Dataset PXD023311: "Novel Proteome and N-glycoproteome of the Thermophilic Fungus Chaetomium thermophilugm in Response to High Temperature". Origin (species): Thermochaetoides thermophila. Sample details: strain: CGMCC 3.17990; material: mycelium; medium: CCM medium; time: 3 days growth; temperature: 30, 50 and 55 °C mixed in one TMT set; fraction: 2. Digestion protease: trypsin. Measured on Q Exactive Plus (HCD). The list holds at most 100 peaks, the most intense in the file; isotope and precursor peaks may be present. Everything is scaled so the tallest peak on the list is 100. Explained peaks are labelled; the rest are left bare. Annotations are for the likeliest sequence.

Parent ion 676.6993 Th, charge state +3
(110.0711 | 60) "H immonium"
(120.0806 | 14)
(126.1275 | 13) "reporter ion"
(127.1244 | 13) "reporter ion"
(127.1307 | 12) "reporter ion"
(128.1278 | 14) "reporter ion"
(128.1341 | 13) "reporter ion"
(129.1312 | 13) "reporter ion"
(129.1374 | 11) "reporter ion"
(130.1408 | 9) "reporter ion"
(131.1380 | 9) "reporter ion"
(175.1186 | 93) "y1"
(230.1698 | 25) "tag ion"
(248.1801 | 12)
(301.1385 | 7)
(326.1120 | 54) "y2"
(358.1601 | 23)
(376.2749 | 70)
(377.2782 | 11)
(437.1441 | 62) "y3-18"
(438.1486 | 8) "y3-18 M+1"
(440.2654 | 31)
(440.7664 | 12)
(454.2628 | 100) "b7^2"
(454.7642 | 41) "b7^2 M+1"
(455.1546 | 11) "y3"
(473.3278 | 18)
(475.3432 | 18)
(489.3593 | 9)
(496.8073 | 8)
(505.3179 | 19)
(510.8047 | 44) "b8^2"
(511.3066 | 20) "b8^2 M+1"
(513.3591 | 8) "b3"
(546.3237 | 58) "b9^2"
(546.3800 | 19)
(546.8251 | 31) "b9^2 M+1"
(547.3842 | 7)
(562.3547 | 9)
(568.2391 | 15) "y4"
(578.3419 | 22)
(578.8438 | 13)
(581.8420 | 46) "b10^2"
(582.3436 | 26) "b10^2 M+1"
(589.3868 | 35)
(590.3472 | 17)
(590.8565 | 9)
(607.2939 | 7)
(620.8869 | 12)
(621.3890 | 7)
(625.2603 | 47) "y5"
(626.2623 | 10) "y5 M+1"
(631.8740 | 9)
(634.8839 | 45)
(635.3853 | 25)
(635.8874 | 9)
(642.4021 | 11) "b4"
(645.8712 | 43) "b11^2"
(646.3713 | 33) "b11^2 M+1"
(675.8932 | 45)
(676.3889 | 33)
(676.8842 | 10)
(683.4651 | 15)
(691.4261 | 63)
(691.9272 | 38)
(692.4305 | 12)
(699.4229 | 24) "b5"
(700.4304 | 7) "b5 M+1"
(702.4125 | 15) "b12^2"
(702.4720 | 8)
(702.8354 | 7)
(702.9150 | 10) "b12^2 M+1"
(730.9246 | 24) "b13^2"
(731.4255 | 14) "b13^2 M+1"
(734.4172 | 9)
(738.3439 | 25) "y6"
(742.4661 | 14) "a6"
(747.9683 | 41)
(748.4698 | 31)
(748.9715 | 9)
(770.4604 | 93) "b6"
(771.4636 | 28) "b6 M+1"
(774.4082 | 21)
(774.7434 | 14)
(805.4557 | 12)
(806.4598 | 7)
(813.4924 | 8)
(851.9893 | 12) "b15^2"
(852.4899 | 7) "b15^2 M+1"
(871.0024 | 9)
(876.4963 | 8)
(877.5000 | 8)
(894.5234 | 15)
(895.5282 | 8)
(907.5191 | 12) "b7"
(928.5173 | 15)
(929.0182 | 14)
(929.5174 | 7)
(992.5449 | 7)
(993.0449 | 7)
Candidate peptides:
* (tmt)-ALVEGAHLAAQLGLEC(triox)R [90%]
Modifications: a TMT 6/10/11-plex tag on the N-terminus and trioxidation on C16 | Calculated mass: 2027.0673 Da | Error: +4.3 ppm | Explained intensity: 56% | Backbone bonds with an ion: 14 of 16 | Taxon: Chaetomium thermophilum | Precursor neutral mass: 2027.076 Da